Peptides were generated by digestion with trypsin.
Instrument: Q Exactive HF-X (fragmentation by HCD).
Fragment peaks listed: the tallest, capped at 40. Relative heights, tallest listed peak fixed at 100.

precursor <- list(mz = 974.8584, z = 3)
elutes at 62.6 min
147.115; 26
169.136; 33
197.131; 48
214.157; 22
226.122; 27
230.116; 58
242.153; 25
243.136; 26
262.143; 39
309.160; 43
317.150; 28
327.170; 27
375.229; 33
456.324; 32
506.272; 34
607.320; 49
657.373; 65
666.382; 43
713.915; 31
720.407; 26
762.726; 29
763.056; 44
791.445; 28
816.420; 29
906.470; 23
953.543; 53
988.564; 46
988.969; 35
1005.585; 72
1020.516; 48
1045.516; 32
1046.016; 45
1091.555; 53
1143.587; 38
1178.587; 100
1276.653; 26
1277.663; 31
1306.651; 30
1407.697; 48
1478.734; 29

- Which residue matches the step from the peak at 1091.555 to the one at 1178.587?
  The step is 87.032; serine (S) has residue mass 87.032 and matches it.

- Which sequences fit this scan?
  {"QLLELAHVTPQTLATQSANDALTMLDK": 0.99}

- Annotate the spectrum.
  y1 = 147.115, a2 = 214.157, PQ internal = 226.122, QT internal = 230.116, b2 = 242.153, LE internal = 243.136, y2 = 262.143, TPQ-H2O internal = 309.160, TQS internal = 317.150, TPQ internal = 327.170, y3 = 375.229, y4 = 506.272, y5 = 607.320, b12-H2O 2+ = 657.373, b12 2+ = 666.382, b13-H2O 2+ = 713.915, y6 = 720.407, y7 = 791.445, y8 = 906.470, b9-NH3 = 988.564, b9 = 1005.585, y9 = 1020.516, y10 = 1091.555, y11 = 1178.587, y12 = 1306.651, y13 = 1407.697, y14 = 1478.734

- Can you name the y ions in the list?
  y1, y2, y3, y4, y5, y6, y7, y8, y9, y10, y11, y12, y13 and y14.

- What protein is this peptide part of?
  RNA-binding transcriptional accessory protein (C122C_1208, A0A9Q3SXN7, Leuconostoc gasicomitatum), residues 579 to 605.

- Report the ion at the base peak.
  That peak, m/z 1178.587, is y11: the last 11 residues (SANDALTMLDK), charge 1+.